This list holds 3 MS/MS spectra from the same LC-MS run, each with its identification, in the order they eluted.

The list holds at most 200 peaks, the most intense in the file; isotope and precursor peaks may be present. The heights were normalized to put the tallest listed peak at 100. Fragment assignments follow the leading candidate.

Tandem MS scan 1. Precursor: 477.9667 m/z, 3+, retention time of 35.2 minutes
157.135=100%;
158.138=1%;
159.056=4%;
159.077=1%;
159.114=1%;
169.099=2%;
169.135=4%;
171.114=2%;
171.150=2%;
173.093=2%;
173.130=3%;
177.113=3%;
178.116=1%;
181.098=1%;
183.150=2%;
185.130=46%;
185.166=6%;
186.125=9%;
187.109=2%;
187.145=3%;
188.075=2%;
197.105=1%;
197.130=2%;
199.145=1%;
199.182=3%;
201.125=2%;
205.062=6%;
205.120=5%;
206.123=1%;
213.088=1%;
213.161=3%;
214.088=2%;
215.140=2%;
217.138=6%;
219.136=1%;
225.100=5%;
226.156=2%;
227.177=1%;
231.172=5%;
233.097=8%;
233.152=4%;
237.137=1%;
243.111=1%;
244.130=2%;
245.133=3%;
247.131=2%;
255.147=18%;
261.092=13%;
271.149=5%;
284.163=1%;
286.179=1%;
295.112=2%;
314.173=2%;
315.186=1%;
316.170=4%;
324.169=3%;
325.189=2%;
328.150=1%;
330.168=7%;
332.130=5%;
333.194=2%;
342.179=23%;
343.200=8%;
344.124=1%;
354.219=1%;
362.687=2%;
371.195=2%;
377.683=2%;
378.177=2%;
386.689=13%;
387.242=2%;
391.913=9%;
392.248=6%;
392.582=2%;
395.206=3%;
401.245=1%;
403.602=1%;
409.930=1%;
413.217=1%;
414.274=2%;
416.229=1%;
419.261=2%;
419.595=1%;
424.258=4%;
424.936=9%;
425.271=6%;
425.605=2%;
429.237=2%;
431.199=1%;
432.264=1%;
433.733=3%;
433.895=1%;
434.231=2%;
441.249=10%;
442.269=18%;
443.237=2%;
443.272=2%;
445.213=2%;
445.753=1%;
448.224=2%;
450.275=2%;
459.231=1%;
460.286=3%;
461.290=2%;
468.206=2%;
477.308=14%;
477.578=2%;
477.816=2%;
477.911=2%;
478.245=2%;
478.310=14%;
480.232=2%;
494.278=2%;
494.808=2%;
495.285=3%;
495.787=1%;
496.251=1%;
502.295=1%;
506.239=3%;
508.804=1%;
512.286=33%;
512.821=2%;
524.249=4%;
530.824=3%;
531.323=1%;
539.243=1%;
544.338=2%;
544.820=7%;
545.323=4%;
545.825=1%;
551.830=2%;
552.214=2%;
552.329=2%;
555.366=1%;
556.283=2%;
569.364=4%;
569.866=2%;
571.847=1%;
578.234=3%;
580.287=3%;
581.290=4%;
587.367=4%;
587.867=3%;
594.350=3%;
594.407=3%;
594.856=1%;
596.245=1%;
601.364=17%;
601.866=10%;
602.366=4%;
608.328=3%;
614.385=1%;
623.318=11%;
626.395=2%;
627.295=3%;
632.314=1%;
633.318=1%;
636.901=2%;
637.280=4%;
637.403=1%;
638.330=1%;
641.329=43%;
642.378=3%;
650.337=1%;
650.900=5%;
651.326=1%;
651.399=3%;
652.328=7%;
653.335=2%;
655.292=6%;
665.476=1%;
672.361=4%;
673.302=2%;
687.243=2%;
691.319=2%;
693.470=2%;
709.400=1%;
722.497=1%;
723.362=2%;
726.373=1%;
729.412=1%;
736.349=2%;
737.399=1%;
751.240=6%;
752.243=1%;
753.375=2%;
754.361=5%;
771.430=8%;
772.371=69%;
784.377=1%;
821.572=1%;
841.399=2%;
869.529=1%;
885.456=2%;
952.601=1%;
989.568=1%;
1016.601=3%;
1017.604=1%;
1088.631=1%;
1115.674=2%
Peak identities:
231.172: y_2 +VL
186.125: b_2 +GK
333.194: b_3 +F
480.232: b_4 +M(+15.99)
608.328: b_5 +K
445.753: b_8++ +PGK
989.568: b_9 +V
495.285: b_9++
1088.631: b_10 +V
544.820: b_10++
601.364: b_11++ +L
650.900: b_12++ +V
213.161: y_2-H2O
169.099: b_2-NH3
315.186: b_3-H2O
316.170: b_3-NH3
416.229: b_4-CH4SO
642.378: b_12-NH3++
495.787: b_9++ isotope
545.323: b_10++ isotope
545.825: b_10++ 2nd isotope
601.866: b_11++ isotope
602.366: b_11++ 2nd isotope
651.399: b_12++ isotope
First choice: GKFM(+15.99)KPGKVVLVL
Posterior probability: 0.90
PTMs: oxidation on M4 | Elemental formula: C68H118N16O15S | Monoisotopic mass: 1430.8683 Da | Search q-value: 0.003 | Protein: Large ribosomal subunit protein eL27 (RPL27, P61353)

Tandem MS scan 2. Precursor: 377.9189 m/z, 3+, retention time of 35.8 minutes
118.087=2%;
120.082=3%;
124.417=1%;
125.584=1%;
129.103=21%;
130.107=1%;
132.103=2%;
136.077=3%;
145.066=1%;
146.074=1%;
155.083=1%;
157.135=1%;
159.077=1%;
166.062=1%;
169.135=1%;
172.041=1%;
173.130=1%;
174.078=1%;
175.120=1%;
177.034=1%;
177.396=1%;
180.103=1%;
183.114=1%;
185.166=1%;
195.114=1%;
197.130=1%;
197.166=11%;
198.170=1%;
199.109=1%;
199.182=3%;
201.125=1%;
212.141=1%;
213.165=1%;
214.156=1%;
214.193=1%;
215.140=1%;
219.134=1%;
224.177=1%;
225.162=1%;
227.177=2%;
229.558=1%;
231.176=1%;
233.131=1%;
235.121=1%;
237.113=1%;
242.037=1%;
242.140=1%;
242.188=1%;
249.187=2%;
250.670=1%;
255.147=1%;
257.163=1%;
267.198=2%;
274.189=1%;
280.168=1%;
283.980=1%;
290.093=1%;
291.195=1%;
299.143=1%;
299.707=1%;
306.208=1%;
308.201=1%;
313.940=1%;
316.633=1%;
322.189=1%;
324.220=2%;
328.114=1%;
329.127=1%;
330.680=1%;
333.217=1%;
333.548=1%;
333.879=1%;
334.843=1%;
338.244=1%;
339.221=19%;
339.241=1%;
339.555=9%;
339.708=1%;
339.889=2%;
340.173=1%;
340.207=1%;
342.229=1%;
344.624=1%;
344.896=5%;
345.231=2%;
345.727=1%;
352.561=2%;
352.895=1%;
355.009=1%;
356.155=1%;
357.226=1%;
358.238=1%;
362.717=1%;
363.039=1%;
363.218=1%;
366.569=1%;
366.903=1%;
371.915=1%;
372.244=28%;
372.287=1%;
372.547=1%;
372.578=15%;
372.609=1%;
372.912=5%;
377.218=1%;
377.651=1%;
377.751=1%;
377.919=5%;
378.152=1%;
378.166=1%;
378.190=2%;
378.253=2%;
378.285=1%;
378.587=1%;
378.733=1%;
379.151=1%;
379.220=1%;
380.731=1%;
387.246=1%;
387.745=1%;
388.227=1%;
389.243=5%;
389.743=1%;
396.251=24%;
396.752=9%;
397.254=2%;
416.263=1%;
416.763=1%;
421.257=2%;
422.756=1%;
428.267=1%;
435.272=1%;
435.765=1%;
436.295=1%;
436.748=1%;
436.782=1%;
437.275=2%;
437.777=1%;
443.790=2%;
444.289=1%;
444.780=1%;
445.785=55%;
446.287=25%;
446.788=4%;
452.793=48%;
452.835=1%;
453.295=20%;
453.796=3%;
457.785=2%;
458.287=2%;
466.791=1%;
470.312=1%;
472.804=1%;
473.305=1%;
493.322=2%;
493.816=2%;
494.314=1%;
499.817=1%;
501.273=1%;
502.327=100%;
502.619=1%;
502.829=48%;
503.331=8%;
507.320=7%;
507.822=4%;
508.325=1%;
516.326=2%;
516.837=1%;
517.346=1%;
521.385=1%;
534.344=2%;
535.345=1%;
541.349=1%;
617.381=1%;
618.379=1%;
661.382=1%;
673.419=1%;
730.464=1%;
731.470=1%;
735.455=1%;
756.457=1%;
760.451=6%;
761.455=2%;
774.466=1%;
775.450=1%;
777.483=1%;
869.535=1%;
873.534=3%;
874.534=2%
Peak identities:
118.087: y_1 +V
274.189: y_2 +R
421.257: y_3 +F
534.344: y_4 +L
345.727: y_5++ +R
777.483: y_6 +S
389.243: y_6++
445.785: y_7++ +L
502.327: y_8++ +I
242.188: b_2 +KI
299.707: b_5++ +LSR
257.163: y_2-NH3
673.419: y_5-NH3
760.451: y_6-NH3
380.731: y_6-NH3++
873.534: y_7-NH3
436.782: y_7-H2O++
437.275: y_7-NH3++
493.322: y_8-H2O++
493.816: y_8-NH3++
224.177: b_2-H2O
225.162: b_2-NH3
338.244: b_3-NH3
169.135: b_3-H2O++
291.195: b_5-NH3++
214.193: a_2
371.915: p-H2O+++
372.244: p-NH3+++
377.919: p+++
173.130: LS-CO internal
183.114: LS-H2O internal
199.182: IL-CO internal
201.125: LS internal
227.177: IL internal
357.226: LSR internal
470.312: ILSR internal
120.082: imm. F
372.578: p-NH3+++ isotope
372.912: p-NH3+++ 2nd isotope
389.743: y_6++ isotope
437.777: y_7-NH3++ isotope
446.287: y_7++ isotope
446.788: y_7++ 2nd isotope
494.314: y_8-NH3++ isotope
502.829: y_8++ isotope
503.331: y_8++ 2nd isotope
535.345: y_4 isotope
761.455: y_6-NH3 isotope
874.534: y_7-NH3 isotope
First choice: KILSRLFRV
Posterior probability: 0.99
PTMs: none | Elemental formula: C53H94N16O11 | Monoisotopic mass: 1130.7288 Da | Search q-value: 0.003 | Protein: MOB kinase activator 3A (MOB3A, Q96BX8)

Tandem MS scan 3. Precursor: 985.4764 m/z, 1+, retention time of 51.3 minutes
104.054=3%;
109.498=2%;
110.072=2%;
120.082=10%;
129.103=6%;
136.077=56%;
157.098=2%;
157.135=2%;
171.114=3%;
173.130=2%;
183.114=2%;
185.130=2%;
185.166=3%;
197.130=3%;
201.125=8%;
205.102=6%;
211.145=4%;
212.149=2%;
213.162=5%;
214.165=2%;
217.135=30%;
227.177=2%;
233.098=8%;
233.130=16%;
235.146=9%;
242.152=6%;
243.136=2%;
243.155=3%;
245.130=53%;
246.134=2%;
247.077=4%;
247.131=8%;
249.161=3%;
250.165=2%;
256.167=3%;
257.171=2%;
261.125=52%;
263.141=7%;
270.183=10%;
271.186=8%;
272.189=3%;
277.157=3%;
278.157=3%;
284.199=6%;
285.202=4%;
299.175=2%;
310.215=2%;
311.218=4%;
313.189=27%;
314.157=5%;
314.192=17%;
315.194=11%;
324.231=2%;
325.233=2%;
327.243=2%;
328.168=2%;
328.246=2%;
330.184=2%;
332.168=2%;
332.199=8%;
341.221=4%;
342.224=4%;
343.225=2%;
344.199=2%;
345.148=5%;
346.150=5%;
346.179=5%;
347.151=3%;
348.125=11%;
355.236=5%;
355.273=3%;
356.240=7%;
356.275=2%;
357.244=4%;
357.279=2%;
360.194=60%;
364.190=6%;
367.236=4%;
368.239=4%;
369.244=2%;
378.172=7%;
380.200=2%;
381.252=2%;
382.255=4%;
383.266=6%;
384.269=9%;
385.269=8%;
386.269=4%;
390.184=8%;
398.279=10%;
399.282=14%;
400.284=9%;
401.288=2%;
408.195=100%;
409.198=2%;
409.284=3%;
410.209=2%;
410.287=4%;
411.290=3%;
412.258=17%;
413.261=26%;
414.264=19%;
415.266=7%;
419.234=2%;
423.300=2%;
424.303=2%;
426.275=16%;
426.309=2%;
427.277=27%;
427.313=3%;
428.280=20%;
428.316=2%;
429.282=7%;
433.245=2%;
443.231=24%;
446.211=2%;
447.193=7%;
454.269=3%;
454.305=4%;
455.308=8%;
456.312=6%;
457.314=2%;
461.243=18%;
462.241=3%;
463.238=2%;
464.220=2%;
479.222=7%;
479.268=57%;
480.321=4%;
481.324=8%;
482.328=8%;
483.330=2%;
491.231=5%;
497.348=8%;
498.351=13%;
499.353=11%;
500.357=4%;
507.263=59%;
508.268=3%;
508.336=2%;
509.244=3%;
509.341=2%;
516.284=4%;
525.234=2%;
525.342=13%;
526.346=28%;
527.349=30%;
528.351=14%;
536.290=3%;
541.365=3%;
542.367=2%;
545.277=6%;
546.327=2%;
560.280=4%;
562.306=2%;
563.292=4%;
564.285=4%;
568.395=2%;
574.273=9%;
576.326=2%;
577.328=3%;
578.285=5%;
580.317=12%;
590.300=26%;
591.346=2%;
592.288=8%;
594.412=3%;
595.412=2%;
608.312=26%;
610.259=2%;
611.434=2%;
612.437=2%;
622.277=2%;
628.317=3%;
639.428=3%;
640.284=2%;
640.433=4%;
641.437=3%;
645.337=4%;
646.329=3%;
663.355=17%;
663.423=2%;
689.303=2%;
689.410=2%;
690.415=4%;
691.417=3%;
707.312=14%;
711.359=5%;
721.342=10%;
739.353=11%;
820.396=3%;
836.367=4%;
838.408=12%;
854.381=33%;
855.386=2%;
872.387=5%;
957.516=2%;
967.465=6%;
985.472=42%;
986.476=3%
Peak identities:
247.131: y_2 +DI
378.172: y_3 +M
479.222: y_4 +T
578.285: y_5 +V
838.408: y_7 +PY
245.130: b_2 +FP
408.195: b_3 +Y
507.263: b_4 +V
608.312: b_5 +T
739.353: b_6 +M
854.381: b_7 +D
560.280: y_5-H2O
820.396: y_7-H2O
590.300: b_5-H2O
721.342: b_6-H2O
836.367: b_7-H2O
217.135: a_2
380.200: a_3
479.268: a_4
580.317: a_5
711.359: a_6
967.465: p-H2O
985.472: p
314.157: VTM-H2O internal
332.168: VTM internal
346.179: YVT-H2O internal
348.125: TMD internal
360.194: PYV internal
364.190: YVT internal
447.193: VTMD internal
461.243: PYVT internal
592.288: PYVTM internal
707.312: PYVTMD internal
104.054: imm. M
120.082: imm. F
136.077: imm. Y
246.134: b_2 isotope
409.198: b_3 isotope
508.268: b_4 isotope
855.386: b_7 isotope
986.476: p isotope
First choice: FPYVTMDI
Posterior probability: 0.99
PTMs: none | Elemental formula: C47H68N8O13S | Monoisotopic mass: 984.4627 Da | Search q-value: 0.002 | Protein: Translocation protein SEC63 homolog (SEC63, Q9UGP8)

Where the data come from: Organism: Homo sapiens. The study asks how aberrant SUMOylation shapes the HLA class-I immunopeptidome of lymphoma and other cancer cells. A panel of lymphoma cell lines was profiled by HLA-I ligandomics, and selected lines were treated with the SUMOylation inhibitor subasumstat (TAK-981), IFN-gamma or both. This deposit holds a single HLA class-I ligand run from one untreated panel cell line. Conditions of this sample: strain: Karpas-1106P; material: cells (cell line); health: primary mediastinal large B-cell lymphoma; extract: HLA class-I bound peptides (W6/32 immunopurification). No digest: the peptides were measured without adding a protease. How were the spectra acquired? On Q Exactive, using HCD.